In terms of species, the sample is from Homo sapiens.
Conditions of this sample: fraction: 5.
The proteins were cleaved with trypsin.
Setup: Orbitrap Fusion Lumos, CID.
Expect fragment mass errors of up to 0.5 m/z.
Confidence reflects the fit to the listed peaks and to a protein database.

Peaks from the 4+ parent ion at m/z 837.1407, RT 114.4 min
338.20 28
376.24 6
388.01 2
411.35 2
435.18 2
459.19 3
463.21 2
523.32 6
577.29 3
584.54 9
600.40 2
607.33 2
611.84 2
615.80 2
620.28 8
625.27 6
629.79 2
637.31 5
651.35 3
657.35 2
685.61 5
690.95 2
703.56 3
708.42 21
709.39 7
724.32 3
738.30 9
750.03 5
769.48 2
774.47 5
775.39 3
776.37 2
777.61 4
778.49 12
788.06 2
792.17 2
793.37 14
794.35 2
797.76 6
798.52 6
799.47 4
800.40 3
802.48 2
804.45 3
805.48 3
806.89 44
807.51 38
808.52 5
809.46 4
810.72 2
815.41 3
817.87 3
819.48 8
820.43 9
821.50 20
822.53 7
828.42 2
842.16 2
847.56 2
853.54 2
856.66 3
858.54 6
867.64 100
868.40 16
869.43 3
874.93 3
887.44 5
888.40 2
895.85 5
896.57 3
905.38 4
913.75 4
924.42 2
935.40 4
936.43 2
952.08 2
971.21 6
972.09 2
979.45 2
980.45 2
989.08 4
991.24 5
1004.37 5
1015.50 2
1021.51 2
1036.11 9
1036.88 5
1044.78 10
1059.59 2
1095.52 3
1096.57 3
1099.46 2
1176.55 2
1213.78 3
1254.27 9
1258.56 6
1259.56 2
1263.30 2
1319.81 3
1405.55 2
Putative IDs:
#1 [+229.1629]-ASPDGYDC[+57.0215]YFDNVGGEFSNTVIGQM[+15.9949]K[+229.1629] (99%)
PTMs: a TMT 6/10/11-plex tag on the N-terminus, carbamidomethylation on C8, oxidation on M25 and a TMT 6/10/11-plex tag on K26; Molecular formula: C140[13C]8H219N33[15N]2O49S2; Precursor error: -1.0 ppm; Cleavages seen: 16 of 25; Protein: Prostaglandin reductase 1 (PTGR1, Q14914); Protein positions: 206-231; Order not fixed by the main ion series: A1-G5, D11-N12, F17-V21
Peak assignments:
- 376.24: y(1)
- 523.32: y(2)
- 651.35: y(3)
- 657.35: b(5)
- 708.42: y(4)
- 709.39: y(4)+i
- 778.49: y(12)(2+)
- 804.45: y(5)-NH3
- 806.89: y(13)(2+)
- 820.43: b(6)
- 821.50: y(5)
- 822.53: y(5)+i
- 856.66: y(14)(2+)
- 867.64: b(13)(2+)
- 924.42: b(15)(2+)
- 935.40: b(7)
- 936.43: b(7)+i
- 989.08: b(16)(2+)
- 1044.78: y(17)(2+)
- 1095.52: b(8)
- 1254.27: b(21)-H2O(2+)
- 1258.56: b(9)
- 1259.56: b(9)+i
- 1405.55: b(10)